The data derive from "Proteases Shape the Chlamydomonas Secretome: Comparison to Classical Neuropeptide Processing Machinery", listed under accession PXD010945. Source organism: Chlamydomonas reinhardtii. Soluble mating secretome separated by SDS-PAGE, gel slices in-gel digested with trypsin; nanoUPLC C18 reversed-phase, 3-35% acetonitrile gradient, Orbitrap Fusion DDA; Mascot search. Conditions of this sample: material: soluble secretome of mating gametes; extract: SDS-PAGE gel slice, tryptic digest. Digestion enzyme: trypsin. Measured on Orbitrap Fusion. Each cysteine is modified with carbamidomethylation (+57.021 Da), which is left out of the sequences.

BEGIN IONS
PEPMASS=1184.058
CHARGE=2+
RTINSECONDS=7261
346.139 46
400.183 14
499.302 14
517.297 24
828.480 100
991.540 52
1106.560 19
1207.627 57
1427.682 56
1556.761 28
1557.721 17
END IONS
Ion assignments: 517.30: y4, 828.48: y7 +PTL, 991.54: y8 +Y, 1106.56: y9 +D, 1207.63: y10 +T, 1427.68: y12 +GY, 1556.76: y13 +E, 346.14: b3-H2O
Best match: DTFYGGGLEGYTDYPTLEQLK
Estimated confidence: fairly confident
PTMs: none
Formula: C108H155N23O37
Theoretical neutral mass: 2366.0954 Da
Source protein: NADH:flavin oxidoreductase/NADH oxidase N-terminal domain-containing protein (CHLRE_03g210513v5, A8JBW0)
Organism: Chlamydomonas reinhardtii
Precursor neutral mass: 2366.101 Da
Order not fixed by the main ion series: D1-L8, G10-Y11, P15-L17, E18-K21